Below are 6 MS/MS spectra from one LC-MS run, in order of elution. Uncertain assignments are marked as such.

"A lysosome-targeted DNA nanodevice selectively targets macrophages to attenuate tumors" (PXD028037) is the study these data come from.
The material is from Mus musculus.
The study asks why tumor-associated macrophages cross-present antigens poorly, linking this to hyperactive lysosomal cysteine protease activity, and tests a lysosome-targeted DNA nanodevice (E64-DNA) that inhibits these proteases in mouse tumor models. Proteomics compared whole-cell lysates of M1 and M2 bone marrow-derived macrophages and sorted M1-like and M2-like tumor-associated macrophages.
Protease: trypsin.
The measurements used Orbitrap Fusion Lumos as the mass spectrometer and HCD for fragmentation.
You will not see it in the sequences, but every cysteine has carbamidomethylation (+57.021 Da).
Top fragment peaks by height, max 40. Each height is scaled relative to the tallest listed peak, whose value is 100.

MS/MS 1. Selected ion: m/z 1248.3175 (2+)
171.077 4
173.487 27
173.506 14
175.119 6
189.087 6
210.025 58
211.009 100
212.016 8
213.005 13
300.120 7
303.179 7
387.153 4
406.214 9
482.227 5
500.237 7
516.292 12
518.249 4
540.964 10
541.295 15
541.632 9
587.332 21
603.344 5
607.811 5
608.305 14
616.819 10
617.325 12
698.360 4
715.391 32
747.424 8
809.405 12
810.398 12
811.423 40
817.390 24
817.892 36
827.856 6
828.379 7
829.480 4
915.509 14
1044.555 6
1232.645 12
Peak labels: no ion series assigned
Likeliest peptide: no confident match

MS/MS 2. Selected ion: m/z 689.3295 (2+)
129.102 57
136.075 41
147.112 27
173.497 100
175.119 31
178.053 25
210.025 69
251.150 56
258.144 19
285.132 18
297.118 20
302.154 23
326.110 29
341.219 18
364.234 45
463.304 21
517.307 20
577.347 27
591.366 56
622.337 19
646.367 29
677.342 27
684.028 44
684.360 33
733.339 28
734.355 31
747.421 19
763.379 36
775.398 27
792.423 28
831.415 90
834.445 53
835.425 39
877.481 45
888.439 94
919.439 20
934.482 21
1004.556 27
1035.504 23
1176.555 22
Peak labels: no ion series assigned
Likeliest peptide: no reliable match

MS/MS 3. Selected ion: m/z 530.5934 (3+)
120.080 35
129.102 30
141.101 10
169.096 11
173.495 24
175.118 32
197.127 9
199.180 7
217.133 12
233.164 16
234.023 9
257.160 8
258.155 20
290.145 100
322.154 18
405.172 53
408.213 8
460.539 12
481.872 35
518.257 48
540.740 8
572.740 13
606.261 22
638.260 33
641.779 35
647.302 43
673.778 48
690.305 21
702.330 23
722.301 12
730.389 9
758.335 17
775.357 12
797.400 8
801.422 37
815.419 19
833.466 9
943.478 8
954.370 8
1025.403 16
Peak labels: no ion series assigned
Likeliest peptide: not identified

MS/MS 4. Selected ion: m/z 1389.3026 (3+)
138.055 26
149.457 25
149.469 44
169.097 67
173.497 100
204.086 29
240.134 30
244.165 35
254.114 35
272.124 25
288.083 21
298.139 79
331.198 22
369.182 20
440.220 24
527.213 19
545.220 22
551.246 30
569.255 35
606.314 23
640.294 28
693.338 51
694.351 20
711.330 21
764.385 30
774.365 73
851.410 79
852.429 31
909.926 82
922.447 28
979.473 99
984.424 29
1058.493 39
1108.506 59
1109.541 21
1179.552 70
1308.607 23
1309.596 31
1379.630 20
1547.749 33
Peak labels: no ion series assigned
Likeliest peptide: none found

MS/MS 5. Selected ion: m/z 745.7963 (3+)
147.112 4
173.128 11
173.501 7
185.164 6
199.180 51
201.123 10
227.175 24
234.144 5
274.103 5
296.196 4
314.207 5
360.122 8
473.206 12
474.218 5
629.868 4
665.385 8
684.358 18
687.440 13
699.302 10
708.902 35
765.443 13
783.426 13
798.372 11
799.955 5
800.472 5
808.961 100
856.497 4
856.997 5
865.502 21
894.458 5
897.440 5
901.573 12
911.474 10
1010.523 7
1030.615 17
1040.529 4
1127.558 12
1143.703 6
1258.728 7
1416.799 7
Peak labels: no ion series assigned
Likeliest peptide: unknown
A peptide near this m/z would explain some peaks: LVPDM(+15.99)IPEVVSEQVSSYLSK, 3+, precursor 746.05. Ions: 147.112 y1 | 234.144 y2 | 684.358 y6 | 783.426 y7 | 1010.523 b9 | 1040.529 y9 | 1127.558 y10

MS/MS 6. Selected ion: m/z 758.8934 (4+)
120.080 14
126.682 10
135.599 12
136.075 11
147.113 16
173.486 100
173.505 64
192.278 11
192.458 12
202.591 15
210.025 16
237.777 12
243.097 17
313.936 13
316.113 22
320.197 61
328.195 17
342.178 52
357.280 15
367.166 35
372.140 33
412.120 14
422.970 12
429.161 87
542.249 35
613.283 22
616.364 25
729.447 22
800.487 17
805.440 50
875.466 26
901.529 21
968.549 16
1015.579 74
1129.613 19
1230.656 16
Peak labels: no ion series assigned
Likeliest peptide: unassigned